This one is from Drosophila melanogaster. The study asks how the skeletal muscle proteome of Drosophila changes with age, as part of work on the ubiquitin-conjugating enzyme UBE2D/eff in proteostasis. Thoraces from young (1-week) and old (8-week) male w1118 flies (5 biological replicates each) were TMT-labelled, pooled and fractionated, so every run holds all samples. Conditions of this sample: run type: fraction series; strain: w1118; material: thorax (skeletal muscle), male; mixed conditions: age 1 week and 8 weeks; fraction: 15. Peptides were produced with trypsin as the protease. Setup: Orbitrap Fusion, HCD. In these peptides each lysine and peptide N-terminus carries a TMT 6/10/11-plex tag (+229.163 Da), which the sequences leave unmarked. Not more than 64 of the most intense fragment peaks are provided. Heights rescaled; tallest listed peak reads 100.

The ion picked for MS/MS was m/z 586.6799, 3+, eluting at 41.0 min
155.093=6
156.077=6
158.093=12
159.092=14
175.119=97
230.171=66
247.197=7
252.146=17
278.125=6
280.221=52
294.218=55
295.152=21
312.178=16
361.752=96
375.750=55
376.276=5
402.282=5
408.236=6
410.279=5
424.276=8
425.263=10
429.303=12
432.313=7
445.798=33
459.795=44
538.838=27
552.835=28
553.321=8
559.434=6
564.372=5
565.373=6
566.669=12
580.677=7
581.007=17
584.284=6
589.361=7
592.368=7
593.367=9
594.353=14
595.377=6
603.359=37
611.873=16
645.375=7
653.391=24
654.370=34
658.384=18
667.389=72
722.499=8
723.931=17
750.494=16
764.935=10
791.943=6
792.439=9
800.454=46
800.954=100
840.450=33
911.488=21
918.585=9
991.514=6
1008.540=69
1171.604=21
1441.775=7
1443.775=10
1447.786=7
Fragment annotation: 175.119 y1, 667.389 b7^2, 1008.540 y8, 230.171 intact tag, 375.750 b2^2, 294.218 b1^2, 459.795 b4^2, 603.359 b6^2, 654.370 y5, 840.450 y6, 552.835 b5^2, 911.488 y7, 1171.604 y9, 295.152 y2-17, 658.384 b7-18^2, 581.007 precursor-17^3, 723.931 b8^2, 750.494 b2, 312.178 y2, 159.092 imm. W, 594.353 b6-18^2, 158.093 y1-17, 425.263 y3, 918.585 b4, 424.276 b3^2, 722.499 a2, 553.321 y4, 580.677 precursor-18^3, 559.434 a1, 584.284 internal-PAWTQ, 991.514 y8-17, 408.236 y3-17
Suggested sequence: KYPAWTQIHR - confident, 99%
PTMs: only the fixed ones
Precursor mass error: +2.1 ppm
Share of listed intensity explained: 60%
Bonds covered: 9 of 9
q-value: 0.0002